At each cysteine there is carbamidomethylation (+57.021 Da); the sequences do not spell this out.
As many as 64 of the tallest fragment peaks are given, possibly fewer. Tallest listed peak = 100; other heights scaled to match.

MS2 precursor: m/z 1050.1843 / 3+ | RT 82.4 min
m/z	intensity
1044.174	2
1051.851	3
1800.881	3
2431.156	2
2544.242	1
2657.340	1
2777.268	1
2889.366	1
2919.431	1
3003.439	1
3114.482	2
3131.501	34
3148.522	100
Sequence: QTFDILELHNHPGFSAYNYDNDIALIK
Posterior probability: 60%
Other contenders: -
Neutral mass: 3147.531 Da
Fragment matches: 1044.174 -> precursor-H2O^3; 1800.881 -> y16; 2431.156 -> y21; 2544.242 -> y22; 2657.340 -> y23; 2889.366 -> b25; 2919.431 -> y25; 3003.439 -> y26-NH3; 3148.522 -> precursor

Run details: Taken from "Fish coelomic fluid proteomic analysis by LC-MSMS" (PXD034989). Cleaved with trypsin. The measurements were made on timsTOF Pro.